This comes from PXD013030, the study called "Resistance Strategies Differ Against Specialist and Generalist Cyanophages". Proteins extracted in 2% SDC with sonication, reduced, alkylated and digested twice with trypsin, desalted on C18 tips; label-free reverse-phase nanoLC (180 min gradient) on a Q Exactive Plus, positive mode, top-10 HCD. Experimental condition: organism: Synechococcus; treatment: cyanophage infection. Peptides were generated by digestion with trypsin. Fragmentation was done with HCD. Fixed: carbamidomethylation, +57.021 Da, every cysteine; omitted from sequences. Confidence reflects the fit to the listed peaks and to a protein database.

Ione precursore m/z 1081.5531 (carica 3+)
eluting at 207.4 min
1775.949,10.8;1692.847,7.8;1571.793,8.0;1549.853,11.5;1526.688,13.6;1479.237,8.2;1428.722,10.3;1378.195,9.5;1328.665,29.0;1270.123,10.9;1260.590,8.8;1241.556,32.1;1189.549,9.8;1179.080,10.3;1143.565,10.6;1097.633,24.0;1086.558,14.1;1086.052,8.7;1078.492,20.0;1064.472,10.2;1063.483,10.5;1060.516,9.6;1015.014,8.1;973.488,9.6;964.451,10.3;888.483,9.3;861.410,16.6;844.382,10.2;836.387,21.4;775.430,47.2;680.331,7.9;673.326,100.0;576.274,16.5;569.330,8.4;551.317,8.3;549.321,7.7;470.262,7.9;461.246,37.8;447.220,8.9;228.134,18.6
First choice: SVVTTVVT[Formyl]AADAAGRFPSQNDLEAVQGNIQR
Reliability: 40%
Identified fragments: b5-H2O (470.262); b6-H2O (569.330); y18++ (1015.014); y20++ (1086.052); y20++ M+1 (1086.558); y21++ (1143.565); y22++ (1179.080); y24-H2O++ (1270.123); b26++ (1328.665); y26++ (1378.195); y27++ (1428.722); y28++ (1479.237); y14 (1571.793)